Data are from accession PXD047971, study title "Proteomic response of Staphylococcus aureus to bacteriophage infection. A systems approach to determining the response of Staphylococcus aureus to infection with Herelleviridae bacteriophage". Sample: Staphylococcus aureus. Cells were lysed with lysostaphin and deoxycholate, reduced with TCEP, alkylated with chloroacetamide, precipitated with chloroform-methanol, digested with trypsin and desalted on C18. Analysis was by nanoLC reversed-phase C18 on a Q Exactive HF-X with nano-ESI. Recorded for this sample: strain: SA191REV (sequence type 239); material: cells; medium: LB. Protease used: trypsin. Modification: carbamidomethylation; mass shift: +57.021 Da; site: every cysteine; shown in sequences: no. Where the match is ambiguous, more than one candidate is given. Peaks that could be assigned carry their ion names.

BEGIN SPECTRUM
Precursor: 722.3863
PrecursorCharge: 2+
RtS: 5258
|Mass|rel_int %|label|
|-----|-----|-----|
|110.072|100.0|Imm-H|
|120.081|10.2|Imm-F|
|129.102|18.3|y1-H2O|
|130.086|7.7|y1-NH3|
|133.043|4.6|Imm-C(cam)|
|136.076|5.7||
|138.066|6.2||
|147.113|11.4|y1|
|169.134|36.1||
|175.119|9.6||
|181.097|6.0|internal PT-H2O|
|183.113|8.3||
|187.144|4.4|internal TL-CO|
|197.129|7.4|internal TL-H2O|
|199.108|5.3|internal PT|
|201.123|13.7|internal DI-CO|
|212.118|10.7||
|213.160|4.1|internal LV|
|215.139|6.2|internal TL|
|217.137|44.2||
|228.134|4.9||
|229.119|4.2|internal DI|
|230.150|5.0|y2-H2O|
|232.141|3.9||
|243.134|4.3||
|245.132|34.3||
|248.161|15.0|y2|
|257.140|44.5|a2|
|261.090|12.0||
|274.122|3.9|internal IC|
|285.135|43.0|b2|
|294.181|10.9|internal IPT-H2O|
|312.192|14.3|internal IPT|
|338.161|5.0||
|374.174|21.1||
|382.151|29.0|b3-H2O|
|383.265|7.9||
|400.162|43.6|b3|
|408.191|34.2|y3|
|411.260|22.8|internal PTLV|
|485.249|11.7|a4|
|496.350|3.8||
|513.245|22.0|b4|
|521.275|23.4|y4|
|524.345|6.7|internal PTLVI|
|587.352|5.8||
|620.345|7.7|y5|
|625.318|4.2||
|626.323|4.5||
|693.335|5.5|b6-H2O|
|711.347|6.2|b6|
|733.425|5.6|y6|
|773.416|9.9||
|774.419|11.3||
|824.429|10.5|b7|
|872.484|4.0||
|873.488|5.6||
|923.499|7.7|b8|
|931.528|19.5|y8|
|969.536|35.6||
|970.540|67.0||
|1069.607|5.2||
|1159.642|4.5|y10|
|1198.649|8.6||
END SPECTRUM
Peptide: HFDIPTLVICTK
Certainty: 99%
Theoretical neutral mass: 1442.7592 Da; Bond coverage: 9 of 11; Protein's organism: Staphylococcus aureus